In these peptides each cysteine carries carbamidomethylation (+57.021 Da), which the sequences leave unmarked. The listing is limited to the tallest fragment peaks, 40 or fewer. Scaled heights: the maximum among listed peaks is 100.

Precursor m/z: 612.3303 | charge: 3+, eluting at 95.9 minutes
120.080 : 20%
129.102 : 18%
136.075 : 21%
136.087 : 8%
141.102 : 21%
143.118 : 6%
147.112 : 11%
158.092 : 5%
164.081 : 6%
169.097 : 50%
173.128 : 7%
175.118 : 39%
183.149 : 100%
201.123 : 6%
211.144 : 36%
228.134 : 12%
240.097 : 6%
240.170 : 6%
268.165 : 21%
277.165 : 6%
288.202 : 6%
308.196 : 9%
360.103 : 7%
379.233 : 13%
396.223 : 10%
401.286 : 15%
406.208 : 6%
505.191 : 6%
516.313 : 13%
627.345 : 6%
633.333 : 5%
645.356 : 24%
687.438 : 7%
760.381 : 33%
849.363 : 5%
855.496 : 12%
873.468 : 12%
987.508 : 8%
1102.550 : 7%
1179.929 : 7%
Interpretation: (+26)-ALPAVQQNNLDEDLIR
Confidence: 0.85
Precursor error: +5.8 ppm
Intensity explained: 71%
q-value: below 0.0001
Order not shown by the fragments: A1-L2, V5-N8
Peaks accounted for: internal-PA-CO = 141.102 | y1-NH3+ = 158.092 | internal-PA = 169.097 | y1+ = 175.118 | a2+ = 183.149 | b2+ = 211.144 | internal-VQ = 228.134 | internal-PAV = 268.165 | y2+ = 288.202 | b3+ = 308.196 | internal-DED = 360.103 | b4+ = 379.233 | internal-PAVQ = 396.223 | y3+ = 401.286 | y4+ = 516.313 | y5-H2O+ = 627.345 | y5+ = 645.356 | y6+ = 760.381 | y7+ = 873.468 | y8+ = 987.508

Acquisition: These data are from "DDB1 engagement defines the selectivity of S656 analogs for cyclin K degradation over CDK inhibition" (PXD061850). Organism of origin: Homo sapiens. Experimental condition: strain: OCI-AML5; material: cells. Proteins were subjected to digestion with trypsin. Note that the data were acquired on Q Exactive HF with HCD fragmentation.